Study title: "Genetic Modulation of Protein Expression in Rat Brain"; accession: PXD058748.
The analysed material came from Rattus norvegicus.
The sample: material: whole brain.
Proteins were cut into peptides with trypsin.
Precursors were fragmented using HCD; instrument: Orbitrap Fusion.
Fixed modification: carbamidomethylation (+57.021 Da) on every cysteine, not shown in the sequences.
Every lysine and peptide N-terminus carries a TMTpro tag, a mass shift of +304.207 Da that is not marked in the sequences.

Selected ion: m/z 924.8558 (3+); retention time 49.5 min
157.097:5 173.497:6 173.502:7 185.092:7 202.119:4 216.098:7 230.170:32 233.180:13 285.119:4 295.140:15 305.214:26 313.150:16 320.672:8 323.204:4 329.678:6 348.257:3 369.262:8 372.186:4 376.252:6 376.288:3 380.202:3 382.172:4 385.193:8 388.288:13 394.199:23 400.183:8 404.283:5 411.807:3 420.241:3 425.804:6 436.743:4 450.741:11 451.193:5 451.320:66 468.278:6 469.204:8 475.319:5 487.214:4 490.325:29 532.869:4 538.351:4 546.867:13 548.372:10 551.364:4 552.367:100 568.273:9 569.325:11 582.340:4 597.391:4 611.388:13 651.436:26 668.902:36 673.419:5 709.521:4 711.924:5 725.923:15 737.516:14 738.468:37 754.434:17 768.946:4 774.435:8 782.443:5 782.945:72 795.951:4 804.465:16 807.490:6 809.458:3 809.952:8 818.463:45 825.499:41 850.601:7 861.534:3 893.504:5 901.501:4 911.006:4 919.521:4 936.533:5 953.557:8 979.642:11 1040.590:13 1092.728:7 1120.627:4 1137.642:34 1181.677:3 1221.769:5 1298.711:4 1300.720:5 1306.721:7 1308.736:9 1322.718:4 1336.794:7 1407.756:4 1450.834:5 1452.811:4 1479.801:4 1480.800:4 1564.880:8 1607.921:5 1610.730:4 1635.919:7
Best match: KLELEDNGGAPSQSSVTK (very strong)
Modifications: only the fixed ones
Formula: C101[13C]21H205N25[15N]6O40
Precursor error: -1.1 ppm
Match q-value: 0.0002
Order taken from the database: none
Ions assigned:
157.097  PS-CO internal
185.092  PS internal
216.098  SQ internal
295.140  PSQ-H2O internal
305.214  cleaved tag
313.150  PSQ internal
369.262  b1++
400.183  PSQS internal
425.804  b2++
451.320  y1
468.278  y6-H2O++
487.214  PSQSS internal
490.325  b3++
538.351  b4-NH3++
546.867  b4++
552.367  y2
569.325  y8++
611.388  b5++
651.436  y3
668.902  b6++
709.521  a1
725.923  b7++
737.516  b1
738.468  y4
754.434  b8++
774.435  b9-NH3++
782.945  b9++
807.490  y5-H2O
809.458  b10-H2O++
809.952  b10-NH3++
818.463  b10++
825.499  y5
850.601  b2
901.501  b12-H2O++
936.533  y6-NH3
953.557  y6
979.642  b3
1040.590  y7
1092.728  b4
1137.642  y8
1221.769  b5
1322.718  y11
1336.794  b6
1450.834  b7
1564.880  b9
1607.921  a10
1635.919  b10